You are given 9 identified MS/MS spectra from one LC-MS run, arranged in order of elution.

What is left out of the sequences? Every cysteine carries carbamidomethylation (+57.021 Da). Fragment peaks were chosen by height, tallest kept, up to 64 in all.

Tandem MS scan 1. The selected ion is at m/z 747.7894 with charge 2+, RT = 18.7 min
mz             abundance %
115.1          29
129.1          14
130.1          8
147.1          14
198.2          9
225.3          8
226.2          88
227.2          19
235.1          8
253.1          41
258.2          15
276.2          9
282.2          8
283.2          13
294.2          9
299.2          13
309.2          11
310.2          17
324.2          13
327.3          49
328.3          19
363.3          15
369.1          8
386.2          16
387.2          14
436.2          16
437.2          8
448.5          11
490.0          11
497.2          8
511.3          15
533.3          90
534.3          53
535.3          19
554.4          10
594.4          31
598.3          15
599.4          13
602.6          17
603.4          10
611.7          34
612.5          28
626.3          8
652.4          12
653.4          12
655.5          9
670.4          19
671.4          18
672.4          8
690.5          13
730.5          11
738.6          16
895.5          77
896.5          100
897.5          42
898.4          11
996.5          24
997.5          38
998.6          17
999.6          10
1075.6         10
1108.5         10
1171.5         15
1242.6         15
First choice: DHAGDNCVDGCFK - 0.90
Precursor error: -1.4 ppm
Explained intensity: 16%
Residues the ladder does not order: G4-V8, G10-C11
Annotation: 147.1 y1; 294.2 y2; 511.3 y4; 626.3 y5; 1171.5 y10; 1242.6 y11; 690.5 y12++; 253.1 b2; 324.2 b3; 129.1 y1-H2O; 276.2 y2-H2O; 436.2 y3-H2O; 235.1 b2-H2O; 363.3 b4-H2O or y6++; 738.6 p-H2O++

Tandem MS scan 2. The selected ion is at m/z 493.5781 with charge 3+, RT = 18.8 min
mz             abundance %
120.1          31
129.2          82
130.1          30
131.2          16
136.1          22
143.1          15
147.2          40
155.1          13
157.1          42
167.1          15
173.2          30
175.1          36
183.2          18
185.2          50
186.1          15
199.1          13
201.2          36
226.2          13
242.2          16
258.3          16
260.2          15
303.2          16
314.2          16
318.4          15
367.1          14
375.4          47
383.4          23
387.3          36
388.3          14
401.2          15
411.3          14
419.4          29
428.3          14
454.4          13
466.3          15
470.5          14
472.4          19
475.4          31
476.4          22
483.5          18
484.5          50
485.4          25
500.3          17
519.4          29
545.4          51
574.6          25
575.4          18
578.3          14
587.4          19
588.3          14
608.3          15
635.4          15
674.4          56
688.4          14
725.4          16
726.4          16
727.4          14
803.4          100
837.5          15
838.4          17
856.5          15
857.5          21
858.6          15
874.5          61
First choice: EALQAESDGFQKR - 0.99
Precursor error: -2.5 ppm
Explained intensity: 21%
Residues the ladder does not order: E1-A2, A5-E6, S7-D8, F10-Q11
Annotation: 175.1 y1; 303.2 y2; 578.3 y4; 635.4 y5; 318.4 y5++; 837.5 y7; 419.4 y7++; 519.4 y9++; 201.2 b2; 314.2 b3; 157.1 y1-H2O; 183.2 b2-H2O; 173.2 a2; 120.1 imm(F)

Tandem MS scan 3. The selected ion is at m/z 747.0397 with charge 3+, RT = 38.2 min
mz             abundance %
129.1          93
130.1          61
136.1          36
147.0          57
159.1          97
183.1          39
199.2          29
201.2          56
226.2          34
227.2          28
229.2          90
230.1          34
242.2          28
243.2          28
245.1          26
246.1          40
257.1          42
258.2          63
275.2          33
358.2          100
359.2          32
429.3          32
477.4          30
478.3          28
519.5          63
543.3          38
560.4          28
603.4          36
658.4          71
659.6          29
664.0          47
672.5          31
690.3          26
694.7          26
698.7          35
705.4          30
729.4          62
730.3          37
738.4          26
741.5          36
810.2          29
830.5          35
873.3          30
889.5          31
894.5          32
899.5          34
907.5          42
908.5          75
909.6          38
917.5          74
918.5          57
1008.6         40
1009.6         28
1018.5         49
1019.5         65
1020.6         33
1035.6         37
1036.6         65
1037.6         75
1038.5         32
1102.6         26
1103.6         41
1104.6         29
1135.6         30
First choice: DRLASDATSWQNKYNTLQK - 0.99
Precursor error: -2.5 ppm
Explained intensity: 32%
Residues the ladder does not order: D1-D6, K13-Y14, N15-L17
Annotation: 147.0 y1; 275.2 y2; 603.4 y5; 894.5 y7; 1008.6 y8; 705.4 y11++; 658.4 b6; 729.4 b7; 830.5 b8; 917.5 b9; 1103.6 b10; 129.1 y1-H2O; 810.2 b14-H2O++; 136.1 imm(Y); 159.1 imm(W); 659.6 b6 M+1; 730.3 b7 M+1; 1009.6 y8 M+1; 1104.6 b10 M+1

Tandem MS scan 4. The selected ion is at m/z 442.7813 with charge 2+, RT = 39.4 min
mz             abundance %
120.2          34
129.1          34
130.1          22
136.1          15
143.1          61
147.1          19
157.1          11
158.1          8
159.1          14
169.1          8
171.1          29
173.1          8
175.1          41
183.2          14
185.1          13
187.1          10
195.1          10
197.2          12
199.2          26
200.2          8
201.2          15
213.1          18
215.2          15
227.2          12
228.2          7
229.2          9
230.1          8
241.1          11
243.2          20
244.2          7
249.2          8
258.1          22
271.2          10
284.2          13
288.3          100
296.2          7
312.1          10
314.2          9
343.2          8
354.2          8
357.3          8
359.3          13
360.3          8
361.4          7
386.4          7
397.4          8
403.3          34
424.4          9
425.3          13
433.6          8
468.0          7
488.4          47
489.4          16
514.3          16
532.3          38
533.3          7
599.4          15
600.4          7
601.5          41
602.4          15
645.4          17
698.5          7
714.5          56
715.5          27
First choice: AVLIEALR - 0.99
Precursor error: -1.2 ppm
Explained intensity: 41%
Residues the ladder does not order: A1-V2
Annotation: 175.1 y1; 288.3 y2; 359.3 y3; 488.4 y4; 601.5 y5; 714.5 y6; 171.1 b2; 284.2 b3; 397.4 b4; 143.1 a2; 489.4 y4 M+1; 602.4 y5 M+1; 715.5 y6 M+1

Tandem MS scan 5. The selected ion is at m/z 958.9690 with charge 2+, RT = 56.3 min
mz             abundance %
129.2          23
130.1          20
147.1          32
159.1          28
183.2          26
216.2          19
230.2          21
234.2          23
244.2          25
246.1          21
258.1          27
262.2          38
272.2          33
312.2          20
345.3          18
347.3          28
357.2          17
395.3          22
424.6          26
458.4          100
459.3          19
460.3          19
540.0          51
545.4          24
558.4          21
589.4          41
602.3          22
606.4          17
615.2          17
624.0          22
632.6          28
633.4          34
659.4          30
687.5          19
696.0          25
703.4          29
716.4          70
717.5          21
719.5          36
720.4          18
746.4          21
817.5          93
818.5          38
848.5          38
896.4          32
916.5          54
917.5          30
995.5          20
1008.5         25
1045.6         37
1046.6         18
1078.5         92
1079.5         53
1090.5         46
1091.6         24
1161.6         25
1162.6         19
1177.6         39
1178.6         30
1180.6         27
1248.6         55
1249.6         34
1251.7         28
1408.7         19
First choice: WASQNGDIDQVNEILSK - 0.90
Precursor error: -2.1 ppm
Explained intensity: 17%
Residues the ladder does not order: W1-A2, Q4-I8, D9-V11
Annotation: 147.1 y1; 234.2 y2; 347.3 y3; 460.3 y4; 589.4 y5; 703.4 y6; 1045.6 y9; 258.1 b2; 345.3 b3; 129.2 y1-H2O; 216.2 y2-H2O; 230.2 a2; 1046.6 y9 M+1

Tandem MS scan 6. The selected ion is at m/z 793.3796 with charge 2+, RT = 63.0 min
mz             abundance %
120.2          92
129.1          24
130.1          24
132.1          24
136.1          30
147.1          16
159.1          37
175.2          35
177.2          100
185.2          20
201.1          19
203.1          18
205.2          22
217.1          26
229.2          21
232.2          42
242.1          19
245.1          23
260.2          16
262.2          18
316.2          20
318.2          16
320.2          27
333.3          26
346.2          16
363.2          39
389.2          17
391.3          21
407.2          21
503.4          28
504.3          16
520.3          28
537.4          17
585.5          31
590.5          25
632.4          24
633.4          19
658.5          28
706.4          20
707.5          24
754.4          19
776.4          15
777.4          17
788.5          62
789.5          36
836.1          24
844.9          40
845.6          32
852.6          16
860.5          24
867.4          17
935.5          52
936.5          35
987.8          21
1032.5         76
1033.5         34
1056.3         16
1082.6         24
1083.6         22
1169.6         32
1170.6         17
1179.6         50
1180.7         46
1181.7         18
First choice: FGDSPFFGVEGIADK - 0.99
Precursor error: -0.9 ppm
Explained intensity: 39%
Residues the ladder does not order: F1-G2, G8-V9, G11-I12
Annotation: 147.1 y1; 262.2 y2; 333.3 y3; 503.4 y5; 632.4 y6; 788.5 y8; 935.5 y9; 1082.6 y10; 1179.6 y11; 590.5 y11++; 205.2 b2; 320.2 b3; 407.2 b4; 504.3 b5; 129.1 y1-H2O; 245.1 y2-NH3; 316.2 y3-NH3; 389.2 b4-H2O; 177.2 a2; 789.5 y8 M+1; 936.5 y9 M+1; 1180.7 y11 M+1

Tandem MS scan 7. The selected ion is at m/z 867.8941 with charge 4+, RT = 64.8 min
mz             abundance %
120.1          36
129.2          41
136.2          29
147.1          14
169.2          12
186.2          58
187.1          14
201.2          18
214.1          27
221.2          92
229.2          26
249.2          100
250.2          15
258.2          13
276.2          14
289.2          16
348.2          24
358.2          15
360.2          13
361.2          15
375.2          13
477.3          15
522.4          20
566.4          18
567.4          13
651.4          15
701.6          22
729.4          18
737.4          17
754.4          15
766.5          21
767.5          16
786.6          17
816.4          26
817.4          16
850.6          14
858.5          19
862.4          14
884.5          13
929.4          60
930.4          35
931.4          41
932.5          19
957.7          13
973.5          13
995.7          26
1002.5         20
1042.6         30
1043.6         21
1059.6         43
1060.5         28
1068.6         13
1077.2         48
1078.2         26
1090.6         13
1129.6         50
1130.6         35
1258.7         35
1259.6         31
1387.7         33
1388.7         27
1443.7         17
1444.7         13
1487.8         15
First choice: NVFETYFTSNIYEECKPSSIGADSYNGFTK - 0.99
Precursor error: -0.9 ppm
Explained intensity: 39%
Residues the ladder does not order: N1-V2, E4-Y6, F7-I11, E13-C15, P17-S18, S19-I20, G21-A22, N26-T29
Annotation: 147.1 y1; 566.4 y5; 729.4 y6; 816.4 y7; 931.4 y8; 1059.6 y10; 1259.6 y12; 1443.7 y14; 786.6 y15++; 995.7 y18++; 1077.2 y19++; 214.1 b2; 361.2 b3; 754.4 b6; 129.2 y1-H2O; 884.5 b7-NH3; 186.2 a2; 1002.5 y9 or b8; 120.1 imm(F); 136.2 imm(Y); 817.4 y7 M+1; 932.5 y8 M+1; 1060.5 y10 M+1; 1444.7 y14 M+1

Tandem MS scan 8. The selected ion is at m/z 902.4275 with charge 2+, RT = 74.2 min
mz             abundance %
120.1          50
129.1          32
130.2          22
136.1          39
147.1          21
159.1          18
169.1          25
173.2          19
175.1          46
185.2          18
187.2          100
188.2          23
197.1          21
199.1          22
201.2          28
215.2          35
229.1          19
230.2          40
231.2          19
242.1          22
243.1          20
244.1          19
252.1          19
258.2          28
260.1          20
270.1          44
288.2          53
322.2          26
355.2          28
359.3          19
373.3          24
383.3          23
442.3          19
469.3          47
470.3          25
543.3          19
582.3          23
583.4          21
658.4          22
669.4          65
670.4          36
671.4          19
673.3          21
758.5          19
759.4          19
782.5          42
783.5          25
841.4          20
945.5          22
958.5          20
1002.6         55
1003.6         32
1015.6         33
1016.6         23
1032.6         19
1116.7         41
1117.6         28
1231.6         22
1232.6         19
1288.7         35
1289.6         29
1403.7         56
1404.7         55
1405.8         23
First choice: EGTLDGDNGYISLFFR - 0.99
Precursor error: -3.9 ppm
Explained intensity: 59%
Residues the ladder does not order: E1-G2
Annotation: 175.1 y1; 322.2 y2; 469.3 y3; 582.3 y4; 669.4 y5; 782.5 y6; 945.5 y7; 1002.6 y8; 1116.7 y9; 1231.6 y10; 1288.7 y11; 1403.7 y12; 187.2 b2; 288.2 b3; 169.1 b2-H2O; 270.1 b3-H2O; 383.3 b4-H2O; 841.4 b9-H2O; 159.1 a2; 260.1 a3; 373.3 a4; 120.1 imm(F); 136.1 imm(Y); 670.4 y5 M+1; 783.5 y6 M+1; 1003.6 y8 M+1; 1117.6 y9 M+1; 1232.6 y10 M+1; 1289.6 y11 M+1; 1404.7 y12 M+1

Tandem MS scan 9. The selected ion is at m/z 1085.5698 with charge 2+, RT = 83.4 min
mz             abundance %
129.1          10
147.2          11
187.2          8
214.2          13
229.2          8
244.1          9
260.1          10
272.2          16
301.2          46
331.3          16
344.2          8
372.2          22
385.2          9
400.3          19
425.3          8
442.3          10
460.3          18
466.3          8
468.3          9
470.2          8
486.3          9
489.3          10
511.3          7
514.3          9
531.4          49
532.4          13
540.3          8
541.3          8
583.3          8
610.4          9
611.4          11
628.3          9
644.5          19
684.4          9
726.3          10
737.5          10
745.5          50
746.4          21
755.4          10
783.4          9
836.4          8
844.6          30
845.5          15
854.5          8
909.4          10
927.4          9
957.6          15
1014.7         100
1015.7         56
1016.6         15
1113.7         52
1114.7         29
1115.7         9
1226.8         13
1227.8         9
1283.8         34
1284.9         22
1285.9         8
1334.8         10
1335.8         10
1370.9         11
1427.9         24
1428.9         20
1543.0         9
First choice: DAGGVNNDGSGLVGLVTIAEALK - 0.99
Precursor error: -1.2 ppm
Explained intensity: 78%
Residues the ladder does not order: D1-A2
Annotation: 147.2 y1; 260.1 y2; 331.3 y3; 460.3 y4; 531.4 y5; 644.5 y6; 745.5 y7; 844.6 y8; 957.6 y9; 1014.7 y10; 1113.7 y11; 1226.8 y12; 1283.8 y13; 1370.9 y14; 1427.9 y15; 1543.0 y16; 187.2 b2; 244.1 b3; 301.2 b4; 400.3 b5; 628.3 b7; 129.1 y1-H2O; 442.3 y4-H2O; 610.4 b7-H2O; 611.4 b7-NH3; 726.3 b8-NH3; 783.4 b9-NH3; 927.4 b11-NH3; 372.2 a5; 486.3 a6; 514.3 b6 or y5-NH3; 532.4 y5 M+1; 746.4 y7 M+1; 845.5 y8 M+1; 1015.7 y10 M+1; 1114.7 y11 M+1; 1227.8 y12 M+1; 1284.9 y13 M+1; 1428.9 y15 M+1

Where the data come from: The biological material was derived from Exaiptasia diaphana. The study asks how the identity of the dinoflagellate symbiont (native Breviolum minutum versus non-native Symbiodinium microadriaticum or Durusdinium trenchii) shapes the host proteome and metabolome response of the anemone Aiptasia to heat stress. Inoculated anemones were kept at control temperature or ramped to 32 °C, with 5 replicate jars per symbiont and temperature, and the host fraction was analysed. The digesting enzyme was trypsin. Data were collected with HCD fragmentation on Orbitrap Fusion Lumos. Low-resolution MS/MS; allow 0.5 m/z on fragment masses.